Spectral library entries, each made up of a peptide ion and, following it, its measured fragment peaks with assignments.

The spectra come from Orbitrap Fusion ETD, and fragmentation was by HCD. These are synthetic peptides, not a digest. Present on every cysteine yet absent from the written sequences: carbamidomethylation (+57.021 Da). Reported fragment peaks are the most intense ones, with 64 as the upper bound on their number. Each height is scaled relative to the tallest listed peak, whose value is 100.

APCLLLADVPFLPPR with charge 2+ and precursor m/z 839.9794
133.043 8 C(cam) immonium
141.102 7 a2
169.097 6 b2
175.118 7 y1
183.149 24 int(LP-CO)
211.144 20 int(LP)
217.137 15 int(PF-CO)
238.117 3
243.116 8
245.131 8 int(PF)
246.127 4 int(CL-CO)
258.090 15 int(PC)
268.165 11
274.122 5 int(CL)
275.117 3
280.165 4
288.202 3
300.154 4 int(LAD)
323.207 3
329.127 27 b3
342.183 5
351.204 9
352.197 7 y3-NH3
369.223 50 y3
371.174 24 int(PCL)
387.206 5 int(CLL)
397.207 40
414.216 9 a4
442.211 25 b4
456.263 4
464.286 4
484.257 19 int(PCLL)
510.285 5
519.819 9
527.300 16 a5
555.296 25 b5
597.342 7 int(PCLLL)
626.330 3
640.386 8 a6
641.320 4
668.381 15 b6
717.919 57
726.429 44 y6
739.413 6 b7
757.453 8
783.397 4
804.451 4 y14(2+)
825.497 49 y7
854.445 9 b8
870.536 4
940.524 34 y8
941.540 8 y8 13C
953.511 6 b9
1011.561 59 y9
1038.629 100
1124.645 66 y10
1167.675 7
1224.694 36
1237.730 34 y11
1337.784 8
1350.814 12 y12
1434.835 12
1435.818 5
1510.838 8 y13
Reliability: 90%

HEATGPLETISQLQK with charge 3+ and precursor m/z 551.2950
101.070 4 Q immonium
102.055 14 E immonium
110.071 26 H immonium
120.081 31
129.102 20 y1-H2O
130.086 10 y1-NH3
136.076 16
147.112 23 y1
147.408 4
159.091 9
169.133 4
175.118 4
178.215 8
183.148 12
187.144 11 int(TI-CO)
197.129 8 int(TI-H2O)
201.122 8 int(IS)
213.087 4
215.139 16 int(TI)
216.097 11 int(SQ)
225.123 4 int(LE-H2O)
242.151 4 int(QL)
243.134 4 int(LE)
257.161 5 y2-H2O
258.144 4 y2-NH3
275.170 5 y2
297.137 19 b6(2+)
325.187 3
329.183 5 int(ISQ)
388.255 13 y3
418.201 4 b8(2+)
459.719 8 b9-H2O(2+)
468.730 7 b9(2+)
478.198 8 b5-H2O
496.214 100 b5
502.267 4
505.244 15
542.273 4
542.774 10
545.288 8 precursor-H2O(3+)
545.621 13 precursor-NH3(3+)
586.321 3 y5-NH3
603.347 72 y5
607.322 4
618.329 4
621.324 3
629.326 4
678.355 9 a7
688.342 3 b7-H2O
706.351 39 b7
716.432 23 y6
722.370 4
726.354 5
743.378 11
769.888 4
785.419 3
817.484 27 y7
818.470 13
835.393 16 b8
918.424 9 b9-H2O
928.501 12 y8-H2O
936.435 12 b9
946.526 15 y8
947.516 5 y8 13C
Reliability: 99%

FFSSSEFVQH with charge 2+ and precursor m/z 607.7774
101.071 2 Q immonium
110.071 13 H immonium
120.081 100 F immonium
120.091 2
129.102 8
136.075 6
143.117 5
147.112 6
155.081 2
156.077 20 y1
159.091 2
169.097 3
173.128 4
175.118 2
178.209 3
178.224 2
183.149 2
197.128 2
201.123 2
207.112 3 int(FS-CO)
211.143 2
215.140 2
218.148 2
235.107 6 int(FS)
242.149 5
244.165 3
249.097 2
266.124 9 y2-H2O
267.109 14 y2-NH3
267.149 92 a2
276.135 2
284.134 11 y2
295.143 21 b2
297.157 2
315.165 2
318.145 2
345.212 5
364.155 2 int(SEF)
373.134 2
375.202 2 int(FVQ)
381.213 2
382.175 5 b3
383.203 10 y3
442.698 2
451.183 2 int(SSEF)
463.214 2 int(SEFV)
520.200 2
525.236 2 y9-H2O(2+)
530.269 9 y4
534.250 2
538.217 4
542.337 4
551.282 23
619.268 2
637.283 5
659.314 5 y5
746.345 10 y6
765.350 2
833.377 16 y7
884.392 2
901.521 2
902.403 7 y8-H2O
920.410 65 y8
1067.483 6 y9
Reliability: 99%

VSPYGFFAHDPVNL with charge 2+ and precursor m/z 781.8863
110.071 8 H immonium
120.081 18 F immonium
136.075 17 Y immonium
159.113 22 a2
169.133 10
185.092 9
187.107 32 b2
200.139 12
212.091 20
228.135 11 y2-H2O
229.118 43 y2-NH3
233.128 76
246.144 63 y2
253.092 11
261.123 37
266.150 9 b3-H2O
311.171 16 int(PVN)
312.155 14 int(DPV)
318.145 21 int(PYG)
324.130 9 int(AHD)
374.210 12
437.219 16
442.266 27 y4
465.212 12 int(PYGF)
468.206 39
471.195 14 int(FAHD)
511.723 10
516.733 15
552.266 39
560.257 11
566.264 35
609.779 10 b11(2+)
614.782 11
618.267 9
623.286 45
623.781 100
666.813 12
667.295 21
675.287 42
683.321 9 int(PYGFFA)
688.834 56 y12(2+)
694.350 22 y6
753.422 13
765.390 14 y7
820.373 23
838.349 15
871.401 14
912.457 26 y8
935.404 71
985.463 13
986.438 14
1032.457 9
1034.474 9
1059.526 13 y9
1103.524 14
1116.545 51 y10
1121.506 18 b10
1131.528 38
1132.514 14
1218.559 15 b11
1246.557 17
1279.611 20 y11
1317.620 26 b12
1376.654 18 y12
Reliability: 99%